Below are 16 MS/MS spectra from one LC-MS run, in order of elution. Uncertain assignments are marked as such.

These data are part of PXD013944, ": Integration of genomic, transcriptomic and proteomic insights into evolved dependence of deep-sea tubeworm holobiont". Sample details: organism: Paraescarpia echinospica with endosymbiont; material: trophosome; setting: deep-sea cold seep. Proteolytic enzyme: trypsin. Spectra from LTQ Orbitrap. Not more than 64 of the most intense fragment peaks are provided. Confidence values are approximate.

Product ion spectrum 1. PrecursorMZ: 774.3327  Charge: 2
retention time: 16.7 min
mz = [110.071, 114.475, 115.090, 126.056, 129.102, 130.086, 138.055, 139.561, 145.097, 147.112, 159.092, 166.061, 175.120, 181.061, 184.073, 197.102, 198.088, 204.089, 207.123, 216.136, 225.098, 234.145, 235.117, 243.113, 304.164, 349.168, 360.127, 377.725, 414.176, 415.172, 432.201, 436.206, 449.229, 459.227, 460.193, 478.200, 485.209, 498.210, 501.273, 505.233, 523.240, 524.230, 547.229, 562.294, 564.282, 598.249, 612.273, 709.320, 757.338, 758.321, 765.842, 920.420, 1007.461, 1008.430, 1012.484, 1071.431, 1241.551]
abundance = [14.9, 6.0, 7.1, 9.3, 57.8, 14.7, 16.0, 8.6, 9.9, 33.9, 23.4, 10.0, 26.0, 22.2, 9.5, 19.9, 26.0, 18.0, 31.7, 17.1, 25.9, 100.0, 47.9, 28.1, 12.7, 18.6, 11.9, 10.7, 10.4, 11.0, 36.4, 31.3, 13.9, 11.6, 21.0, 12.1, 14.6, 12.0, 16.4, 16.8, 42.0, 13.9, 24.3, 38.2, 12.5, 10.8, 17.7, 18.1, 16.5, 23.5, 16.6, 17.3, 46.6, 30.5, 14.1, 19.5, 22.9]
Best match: QNPHSM[Oxidation]GAWSSDSK
Posterior probability: 99%
Lower-ranked matches: n/a
Elemental formula: C63H94N20O24S
Backbone bonds with an ion: 8 of 13
Assigned peaks:
110.071 → imm. H
129.102 → y1-H2O
130.086 → y1-NH3
147.112 → y1
159.092 → imm. W
216.136 → y2-H2O
225.098 → b2-H2O
234.145 → y2
243.113 → b2
349.168 → y3
436.206 → y4
460.193 → b4-NH3
505.233 → y5-H2O
523.240 → y5
547.229 → b5-NH3
709.320 → y6
1071.431 → y10
1241.551 → y12-CH4SO

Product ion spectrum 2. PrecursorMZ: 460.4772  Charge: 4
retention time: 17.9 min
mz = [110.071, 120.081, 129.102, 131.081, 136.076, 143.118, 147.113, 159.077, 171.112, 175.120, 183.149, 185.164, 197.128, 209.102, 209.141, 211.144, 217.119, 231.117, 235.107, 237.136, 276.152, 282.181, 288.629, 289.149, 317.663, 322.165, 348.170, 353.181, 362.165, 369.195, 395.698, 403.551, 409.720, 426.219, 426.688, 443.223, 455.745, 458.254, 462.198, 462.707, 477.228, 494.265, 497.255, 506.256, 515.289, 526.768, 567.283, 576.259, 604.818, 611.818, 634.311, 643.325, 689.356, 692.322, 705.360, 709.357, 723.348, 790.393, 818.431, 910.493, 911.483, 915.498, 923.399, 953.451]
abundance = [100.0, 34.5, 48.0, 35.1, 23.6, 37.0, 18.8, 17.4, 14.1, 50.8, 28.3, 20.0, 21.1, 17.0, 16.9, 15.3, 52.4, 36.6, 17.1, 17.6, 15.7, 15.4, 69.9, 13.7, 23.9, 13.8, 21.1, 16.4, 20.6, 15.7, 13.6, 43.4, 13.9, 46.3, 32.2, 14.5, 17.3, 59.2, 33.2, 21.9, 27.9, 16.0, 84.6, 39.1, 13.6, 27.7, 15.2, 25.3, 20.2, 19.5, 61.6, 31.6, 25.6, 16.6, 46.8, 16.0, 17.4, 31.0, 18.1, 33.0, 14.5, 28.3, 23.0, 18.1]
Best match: HVSHDFEAPLAHAHNR as its M+1 isotope
Posterior probability: 99%
Lower-ranked matches: n/a
Elemental formula: C80H116N28O23
Backbone bonds with an ion: 12 of 15
Assigned peaks:
110.071 → imm. H
120.081 → imm. F
175.120 → y1
183.149 → internal-PL-CO
209.102 → internal-AH
209.141 → a2
211.144 → internal-PL
231.117 → b4^2+
237.136 → b2
282.181 → internal-APL
288.629 → b5^2+
317.663 → y5^2+
353.181 → y6^2+
362.165 → b6^2+
409.720 → y7^2+
426.219 → y3
426.688 → b7^2+
443.223 → b4-H2O
458.254 → y8^2+
462.198 → b8^2+
497.255 → y4
567.283 → b10^2+
576.259 → b5
634.311 → y5
705.360 → y6
818.431 → y7
915.498 → y8
923.399 → b8

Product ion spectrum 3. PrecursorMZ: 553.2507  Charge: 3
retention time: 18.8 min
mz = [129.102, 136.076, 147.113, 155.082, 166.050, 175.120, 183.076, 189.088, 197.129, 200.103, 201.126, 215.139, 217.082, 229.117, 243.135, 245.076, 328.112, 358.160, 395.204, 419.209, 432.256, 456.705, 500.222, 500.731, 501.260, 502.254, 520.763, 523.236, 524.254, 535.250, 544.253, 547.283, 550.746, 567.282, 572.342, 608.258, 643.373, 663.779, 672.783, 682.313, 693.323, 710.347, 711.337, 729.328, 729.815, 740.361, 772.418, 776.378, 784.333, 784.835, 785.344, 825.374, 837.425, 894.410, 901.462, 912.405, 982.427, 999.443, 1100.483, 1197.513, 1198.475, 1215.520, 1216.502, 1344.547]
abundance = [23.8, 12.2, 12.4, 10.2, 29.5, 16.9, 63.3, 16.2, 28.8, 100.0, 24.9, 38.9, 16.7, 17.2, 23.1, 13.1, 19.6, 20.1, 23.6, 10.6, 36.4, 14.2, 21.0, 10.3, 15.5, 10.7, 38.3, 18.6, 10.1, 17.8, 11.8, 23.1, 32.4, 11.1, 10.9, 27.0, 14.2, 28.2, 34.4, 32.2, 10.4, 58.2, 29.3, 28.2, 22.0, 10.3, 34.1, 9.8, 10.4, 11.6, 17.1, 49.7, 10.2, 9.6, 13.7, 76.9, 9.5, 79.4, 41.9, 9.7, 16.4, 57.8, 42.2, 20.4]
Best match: AQIEDTSSDYDREK as its M+1 isotope
Posterior probability: 99%
Lower-ranked matches: n/a
Elemental formula: C67H105N19O30
Backbone bonds with an ion: 11 of 13
Assigned peaks:
129.102 → y1-H2O
136.076 → imm. Y
147.113 → y1
183.076 → b2-NH3
189.088 → internal-TS
200.103 → b2
215.139 → internal-IE-CO
217.082 → internal-DT
243.135 → internal-IE
245.076 → internal-ED
358.160 → internal-IED
432.256 → y3
456.705 → y7^2+
500.222 → y8^2+
547.283 → y4
550.746 → y9^2+
608.258 → y10^2+
663.779 → y11-H2O^2+
672.783 → y11^2+
693.323 → y5-NH3
710.347 → y5
729.328 → y12^2+
784.835 → y13-NH3^2+
785.344 → y13-NH3^2+ isotope
825.374 → y6
912.405 → y7
999.443 → y8
1100.483 → y9
1198.475 → y10-NH3
1215.520 → y10
1344.547 → y11

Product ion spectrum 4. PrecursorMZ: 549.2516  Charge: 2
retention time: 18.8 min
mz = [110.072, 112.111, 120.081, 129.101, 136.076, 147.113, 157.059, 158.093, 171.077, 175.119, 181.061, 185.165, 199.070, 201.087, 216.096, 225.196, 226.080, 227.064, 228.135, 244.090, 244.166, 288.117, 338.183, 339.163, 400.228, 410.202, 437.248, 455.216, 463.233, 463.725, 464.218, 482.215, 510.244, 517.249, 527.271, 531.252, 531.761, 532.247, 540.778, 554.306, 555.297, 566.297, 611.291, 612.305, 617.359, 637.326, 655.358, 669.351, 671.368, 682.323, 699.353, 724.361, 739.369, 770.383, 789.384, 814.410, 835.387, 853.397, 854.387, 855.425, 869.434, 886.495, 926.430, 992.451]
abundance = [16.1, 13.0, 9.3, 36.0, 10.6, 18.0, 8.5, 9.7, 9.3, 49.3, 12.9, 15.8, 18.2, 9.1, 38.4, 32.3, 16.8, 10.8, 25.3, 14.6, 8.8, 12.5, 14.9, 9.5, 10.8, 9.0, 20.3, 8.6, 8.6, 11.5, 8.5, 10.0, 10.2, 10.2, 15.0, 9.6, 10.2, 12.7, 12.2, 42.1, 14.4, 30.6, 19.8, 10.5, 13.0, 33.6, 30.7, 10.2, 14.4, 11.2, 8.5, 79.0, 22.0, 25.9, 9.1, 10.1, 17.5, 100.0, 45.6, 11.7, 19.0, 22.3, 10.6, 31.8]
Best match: NEESAEVYR as its M+1 isotope
Posterior probability: 99%
Lower-ranked matches: n/a
Elemental formula: C45H69N13O19
Backbone bonds with an ion: 7 of 8
Assigned peaks:
136.076 → imm. Y
158.093 → y1-NH3
175.119 → y1
216.096 → a2
226.080 → b2-H2O
227.064 → b2-NH3
244.090 → b2
288.117 → internal-ESA
338.183 → y2
437.248 → y3
566.297 → y4
637.326 → y5
724.361 → y6
835.387 → y7-H2O
853.397 → y7

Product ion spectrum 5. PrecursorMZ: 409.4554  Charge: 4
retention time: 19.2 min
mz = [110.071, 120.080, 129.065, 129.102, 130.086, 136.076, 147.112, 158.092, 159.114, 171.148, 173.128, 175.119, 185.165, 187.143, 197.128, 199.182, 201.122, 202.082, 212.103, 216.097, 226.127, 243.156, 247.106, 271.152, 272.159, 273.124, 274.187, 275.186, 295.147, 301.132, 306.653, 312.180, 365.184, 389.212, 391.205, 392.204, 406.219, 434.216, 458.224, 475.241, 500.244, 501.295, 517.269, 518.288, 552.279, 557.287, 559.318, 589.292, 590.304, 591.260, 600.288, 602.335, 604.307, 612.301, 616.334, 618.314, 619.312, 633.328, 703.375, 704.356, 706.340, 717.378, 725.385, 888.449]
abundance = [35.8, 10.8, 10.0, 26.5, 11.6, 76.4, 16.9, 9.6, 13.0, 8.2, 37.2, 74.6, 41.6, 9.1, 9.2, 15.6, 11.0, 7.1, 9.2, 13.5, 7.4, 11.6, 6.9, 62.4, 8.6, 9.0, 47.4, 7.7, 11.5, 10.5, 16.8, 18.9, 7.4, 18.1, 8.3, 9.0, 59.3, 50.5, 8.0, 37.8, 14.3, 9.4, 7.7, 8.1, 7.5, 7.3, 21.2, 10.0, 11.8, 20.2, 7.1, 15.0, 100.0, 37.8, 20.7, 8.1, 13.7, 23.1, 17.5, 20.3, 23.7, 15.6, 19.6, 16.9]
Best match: RNYPSQYLHYHR as its M+1 isotope
Posterior probability: 99%
Lower-ranked matches: n/a
Elemental formula: C74H104N24O19
Backbone bonds with an ion: 9 of 11
Assigned peaks:
110.071 → imm. H
136.076 → imm. Y
158.092 → y1-NH3
175.119 → y1
216.097 → internal-SQ
243.156 → a2
271.152 → b2
301.132 → internal-HY
306.653 → y4^2+
312.180 → y2
406.219 → a3
434.216 → b3
475.241 → y3
500.244 → y7-NH3^2+
552.279 → y8^2+
600.288 → b5-H2O
612.301 → y4
725.385 → y5
888.449 → y6

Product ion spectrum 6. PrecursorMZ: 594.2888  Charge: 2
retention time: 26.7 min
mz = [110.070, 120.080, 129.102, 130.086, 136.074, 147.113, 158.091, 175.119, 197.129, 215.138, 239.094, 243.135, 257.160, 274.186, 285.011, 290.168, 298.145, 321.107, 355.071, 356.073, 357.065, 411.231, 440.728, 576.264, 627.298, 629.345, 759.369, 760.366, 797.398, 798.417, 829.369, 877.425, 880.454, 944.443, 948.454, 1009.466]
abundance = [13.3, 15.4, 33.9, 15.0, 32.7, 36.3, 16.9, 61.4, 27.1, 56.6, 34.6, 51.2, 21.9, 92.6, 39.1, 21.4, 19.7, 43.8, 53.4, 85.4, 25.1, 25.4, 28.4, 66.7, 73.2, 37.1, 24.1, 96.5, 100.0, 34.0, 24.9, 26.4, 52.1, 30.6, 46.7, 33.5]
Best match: IEM[Oxidation]GISEYTK as its M+1 isotope
Posterior probability: 99%
Lower-ranked matches: n/a
Elemental formula: C51H83N11O19S
Backbone bonds with an ion: 5 of 9
Assigned peaks:
129.102 → y1-H2O
130.086 → y1-NH3
136.074 → imm. Y
147.113 → y1
215.138 → a2
243.135 → b2
411.231 → y3
627.298 → y5
797.398 → y7
944.443 → y8

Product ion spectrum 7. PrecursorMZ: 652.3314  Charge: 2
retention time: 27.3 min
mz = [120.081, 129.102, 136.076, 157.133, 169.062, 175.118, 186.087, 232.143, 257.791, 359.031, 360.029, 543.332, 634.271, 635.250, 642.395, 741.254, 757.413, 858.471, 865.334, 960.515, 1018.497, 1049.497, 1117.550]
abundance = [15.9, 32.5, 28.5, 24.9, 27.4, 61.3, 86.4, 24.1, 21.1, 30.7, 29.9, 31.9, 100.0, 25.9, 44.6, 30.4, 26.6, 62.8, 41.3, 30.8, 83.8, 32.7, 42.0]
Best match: GQVC[Carbamidomethyl]TDLGSPIR as its M+1 isotope
Posterior probability: 99%
Lower-ranked matches: n/a
Elemental formula: C53H91N17O19S
Backbone bonds with an ion: 6 of 11
Assigned peaks:
169.062 → b2-NH3
175.118 → y1
186.087 → b2
642.395 → y6
757.413 → y7
858.471 → y8
1018.497 → y9
1117.550 → y10

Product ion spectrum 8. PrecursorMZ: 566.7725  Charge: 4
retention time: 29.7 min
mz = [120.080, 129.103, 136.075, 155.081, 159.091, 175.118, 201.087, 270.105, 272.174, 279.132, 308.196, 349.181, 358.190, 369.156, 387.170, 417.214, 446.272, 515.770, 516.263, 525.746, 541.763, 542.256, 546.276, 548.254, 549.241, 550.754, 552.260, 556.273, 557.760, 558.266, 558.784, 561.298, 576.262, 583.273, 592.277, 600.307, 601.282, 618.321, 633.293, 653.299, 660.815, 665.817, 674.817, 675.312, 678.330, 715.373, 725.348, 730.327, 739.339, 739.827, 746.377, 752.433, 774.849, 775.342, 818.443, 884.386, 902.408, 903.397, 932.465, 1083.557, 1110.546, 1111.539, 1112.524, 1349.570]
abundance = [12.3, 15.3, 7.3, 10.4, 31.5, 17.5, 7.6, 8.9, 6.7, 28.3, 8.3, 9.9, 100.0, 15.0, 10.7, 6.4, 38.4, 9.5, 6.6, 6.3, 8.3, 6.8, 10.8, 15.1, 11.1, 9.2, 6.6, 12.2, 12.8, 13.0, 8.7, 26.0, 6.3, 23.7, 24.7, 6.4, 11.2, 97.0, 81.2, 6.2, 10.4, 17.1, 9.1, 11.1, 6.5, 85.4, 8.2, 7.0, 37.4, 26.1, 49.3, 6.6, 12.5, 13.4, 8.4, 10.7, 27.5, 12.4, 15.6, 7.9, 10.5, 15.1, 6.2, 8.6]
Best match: KAEEYGSHPTTFEAPGDGVIR as its M+3 isotope
Posterior probability: 60%
Lower-ranked matches: none of these (confidence 40%)
Assigned peaks:
120.080 → imm. F
136.075 → imm. Y
175.118 → y1
550.754 → b10^2+
592.277 → b11-H2O^2+
601.282 → b11^2+
665.817 → b12-H2O^2+
674.817 → b12^2+
730.327 → b13-H2O^2+
739.339 → b13^2+
774.849 → b14^2+
884.386 → b8-H2O
902.408 → b8

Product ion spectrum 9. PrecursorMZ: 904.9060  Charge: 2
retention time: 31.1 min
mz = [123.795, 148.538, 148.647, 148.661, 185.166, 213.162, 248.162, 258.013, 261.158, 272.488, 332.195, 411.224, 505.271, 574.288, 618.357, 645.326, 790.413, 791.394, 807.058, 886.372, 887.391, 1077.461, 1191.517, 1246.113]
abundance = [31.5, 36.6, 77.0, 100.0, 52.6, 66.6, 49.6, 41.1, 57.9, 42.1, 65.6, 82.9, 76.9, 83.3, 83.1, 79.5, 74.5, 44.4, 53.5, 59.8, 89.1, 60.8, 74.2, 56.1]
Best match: VLEEM[Oxidation]DGNDGDISAATR
Posterior probability: 90%
Lower-ranked matches: n/a
Elemental formula: C71H117N21O32S
Backbone bonds with an ion: 5 of 16
Assigned peaks:
185.166 → a2
213.162 → b2
505.271 → y5
618.357 → y6
790.413 → y8
886.372 → b8-H2O
1191.517 → y12

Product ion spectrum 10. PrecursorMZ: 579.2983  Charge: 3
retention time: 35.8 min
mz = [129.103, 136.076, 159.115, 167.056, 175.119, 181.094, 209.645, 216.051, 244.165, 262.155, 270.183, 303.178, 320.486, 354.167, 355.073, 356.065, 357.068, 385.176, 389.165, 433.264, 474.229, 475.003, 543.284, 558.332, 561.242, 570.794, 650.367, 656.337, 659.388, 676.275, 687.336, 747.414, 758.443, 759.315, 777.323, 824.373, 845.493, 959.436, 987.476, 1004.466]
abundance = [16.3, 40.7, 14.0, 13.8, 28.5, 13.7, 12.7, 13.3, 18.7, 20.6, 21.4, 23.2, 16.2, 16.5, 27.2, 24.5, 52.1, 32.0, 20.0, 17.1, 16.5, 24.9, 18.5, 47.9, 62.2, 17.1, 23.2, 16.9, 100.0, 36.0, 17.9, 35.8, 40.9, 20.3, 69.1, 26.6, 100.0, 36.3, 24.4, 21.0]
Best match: M[Oxidation]RAGEDTISVTGNVLR as its M+1 isotope
Posterior probability: 99%
Lower-ranked matches: n/a
Elemental formula: C70H123N23O26S
Backbone bonds with an ion: 8 of 15
Assigned peaks:
175.119 → y1
389.165 → b7^2+
558.332 → y5
561.242 → b5
659.388 → y6
676.275 → b6
758.443 → y7
759.315 → b7-H2O
777.323 → b7
845.493 → y8
959.436 → b9-H2O

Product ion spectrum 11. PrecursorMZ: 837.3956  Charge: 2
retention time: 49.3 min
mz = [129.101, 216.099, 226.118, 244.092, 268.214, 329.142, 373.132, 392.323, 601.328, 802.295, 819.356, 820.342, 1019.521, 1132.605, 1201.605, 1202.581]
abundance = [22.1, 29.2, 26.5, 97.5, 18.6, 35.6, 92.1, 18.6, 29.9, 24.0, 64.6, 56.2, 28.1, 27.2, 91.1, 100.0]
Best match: NEEVPSSDDVLGHFK as its M+1 isotope
Posterior probability: 60%
Lower-ranked matches: none of these (confidence 40%)
Assigned peaks:
129.101 → y1-H2O
216.099 → a2
244.092 → b2
373.132 → b3
1201.605 → y11

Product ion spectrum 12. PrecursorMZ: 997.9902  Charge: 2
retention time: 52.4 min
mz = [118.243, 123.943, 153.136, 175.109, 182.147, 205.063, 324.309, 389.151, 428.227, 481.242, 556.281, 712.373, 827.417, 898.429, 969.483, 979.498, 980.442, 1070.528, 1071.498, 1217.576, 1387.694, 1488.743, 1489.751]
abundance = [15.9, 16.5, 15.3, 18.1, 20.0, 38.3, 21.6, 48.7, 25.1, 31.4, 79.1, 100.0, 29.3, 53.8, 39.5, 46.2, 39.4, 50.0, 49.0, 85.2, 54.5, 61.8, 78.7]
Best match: GM[Oxidation]TTVTGLFTAADGVGASGHK as its M+1 isotope
Posterior probability: 99%
Lower-ranked matches: n/a
Elemental formula: C84H136N24O30S
Backbone bonds with an ion: 10 of 20
Assigned peaks:
205.063 → b2
389.151 → b4-H2O
428.227 → y4
556.281 → y6
712.373 → y8
898.429 → y10
969.483 → y11
1070.528 → y12
1217.576 → y13
1387.694 → y15
1488.743 → y16
1489.751 → y16 isotope

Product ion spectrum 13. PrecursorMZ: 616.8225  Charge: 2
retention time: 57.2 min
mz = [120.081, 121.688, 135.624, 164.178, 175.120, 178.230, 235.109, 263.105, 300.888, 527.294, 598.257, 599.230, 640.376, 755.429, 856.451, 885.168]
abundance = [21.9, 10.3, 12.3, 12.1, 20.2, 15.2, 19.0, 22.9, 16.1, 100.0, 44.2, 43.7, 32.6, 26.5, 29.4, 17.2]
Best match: FDLTDIPPSAR as its M+1 isotope
Posterior probability: 99%
Lower-ranked matches: n/a
Elemental formula: C55H86N14O18
Backbone bonds with an ion: 5 of 10
Assigned peaks:
120.081 → imm. F
175.120 → y1
235.109 → a2
263.105 → b2
527.294 → y5
640.376 → y6
856.451 → y8

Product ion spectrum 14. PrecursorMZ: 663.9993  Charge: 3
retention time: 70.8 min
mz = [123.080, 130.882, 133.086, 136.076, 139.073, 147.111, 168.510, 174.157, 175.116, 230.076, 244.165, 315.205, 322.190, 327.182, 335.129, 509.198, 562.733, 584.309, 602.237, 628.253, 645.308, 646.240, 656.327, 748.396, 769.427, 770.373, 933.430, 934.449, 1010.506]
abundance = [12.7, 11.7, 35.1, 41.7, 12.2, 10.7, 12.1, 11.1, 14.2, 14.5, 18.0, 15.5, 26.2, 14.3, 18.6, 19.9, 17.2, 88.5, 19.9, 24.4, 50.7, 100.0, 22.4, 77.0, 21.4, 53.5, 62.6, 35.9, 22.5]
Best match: VEQADLLSSIYGEPGDAPK as its M+1 isotope
Posterior probability: 90%
Lower-ranked matches: n/a
Elemental formula: C87H137N21O32
Backbone bonds with an ion: 7 of 18
Assigned peaks:
136.076 → imm. Y
147.111 → y1
244.165 → y2
315.205 → y3
584.309 → y6
656.327 → b6
770.373 → y8
933.430 → y9

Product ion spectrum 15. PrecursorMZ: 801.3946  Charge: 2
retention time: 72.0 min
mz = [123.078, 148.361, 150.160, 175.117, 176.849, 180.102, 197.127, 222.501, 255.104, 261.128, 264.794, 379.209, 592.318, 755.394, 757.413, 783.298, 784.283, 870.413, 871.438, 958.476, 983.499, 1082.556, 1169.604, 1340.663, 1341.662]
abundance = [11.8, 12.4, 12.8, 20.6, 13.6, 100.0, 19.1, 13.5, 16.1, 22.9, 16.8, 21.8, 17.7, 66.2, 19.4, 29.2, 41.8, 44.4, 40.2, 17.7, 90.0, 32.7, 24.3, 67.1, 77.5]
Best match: LM[Oxidation]GNSVLDYNVFGR as its M+1 isotope
Posterior probability: 99%
Lower-ranked matches: n/a
Elemental formula: C70H109N19O22S
Backbone bonds with an ion: 9 of 13
Assigned peaks:
175.117 → y1
197.127 → b2-CH4SO
261.128 → b2
379.209 → y3
592.318 → y5
755.394 → y6
870.413 → y7
983.499 → y8
1082.556 → y9
1169.604 → y10
1340.663 → y12
1341.662 → y12 isotope

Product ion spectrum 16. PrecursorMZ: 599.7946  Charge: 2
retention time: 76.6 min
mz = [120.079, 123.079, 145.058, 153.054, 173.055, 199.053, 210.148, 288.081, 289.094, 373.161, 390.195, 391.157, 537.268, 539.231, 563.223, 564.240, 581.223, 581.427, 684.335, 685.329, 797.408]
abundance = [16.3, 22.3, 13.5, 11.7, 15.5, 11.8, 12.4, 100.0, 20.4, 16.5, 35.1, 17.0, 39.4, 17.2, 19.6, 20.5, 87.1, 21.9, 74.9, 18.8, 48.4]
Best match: DGDLIFFGADK as its M+1 isotope
Posterior probability: 99%
Lower-ranked matches: n/a
Elemental formula: C55H80N12O18
Backbone bonds with an ion: 6 of 10
Assigned peaks:
120.079 → imm. F
145.058 → a2
173.055 → b2
288.081 → b3
390.195 → y4
391.157 → internal-FGAD
537.268 → y5
684.335 → y6
797.408 → y7